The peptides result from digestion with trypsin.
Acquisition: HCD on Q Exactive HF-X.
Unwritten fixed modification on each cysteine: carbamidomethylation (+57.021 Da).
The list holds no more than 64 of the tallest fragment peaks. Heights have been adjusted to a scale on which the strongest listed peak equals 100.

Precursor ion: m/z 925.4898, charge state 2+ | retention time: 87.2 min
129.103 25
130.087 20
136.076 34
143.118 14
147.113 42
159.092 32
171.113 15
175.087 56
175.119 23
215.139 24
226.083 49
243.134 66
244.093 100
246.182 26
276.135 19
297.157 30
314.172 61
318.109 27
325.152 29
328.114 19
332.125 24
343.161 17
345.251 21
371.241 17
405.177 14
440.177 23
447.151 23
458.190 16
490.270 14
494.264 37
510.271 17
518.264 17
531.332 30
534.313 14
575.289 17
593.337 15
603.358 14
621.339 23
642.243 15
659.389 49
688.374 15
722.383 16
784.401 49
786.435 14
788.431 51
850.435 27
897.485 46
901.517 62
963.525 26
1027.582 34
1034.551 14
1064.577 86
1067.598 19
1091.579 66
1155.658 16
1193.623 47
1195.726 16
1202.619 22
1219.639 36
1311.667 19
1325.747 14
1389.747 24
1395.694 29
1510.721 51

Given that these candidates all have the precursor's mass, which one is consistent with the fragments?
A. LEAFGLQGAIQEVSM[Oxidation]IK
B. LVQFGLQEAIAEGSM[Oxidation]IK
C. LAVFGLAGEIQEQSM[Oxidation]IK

LEAFGLQGAIQEVSM[Oxidation]IK, option A.

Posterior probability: 99%
Annotation:
243.134: b(2)
1091.579: y(10)
314.172: b(3)
147.113: y(1)
494.264: y(4)
1219.639: y(11)
1027.582: y(10)-CH4SO
850.435: y(7)
963.525: y(8)
129.103: y(1)-H2O
1389.747: y(13)
215.139: a(2)
1202.619: y(11)-NH3
130.087: y(1)-NH3
276.135: internal AFG
518.264: b(5)
722.383: y(6)
593.337: y(5)
490.270: a(5)
786.435: y(7)-CH4SO
1034.551: y(9)
1325.747: y(13)-CH4SO
405.177: internal EAFG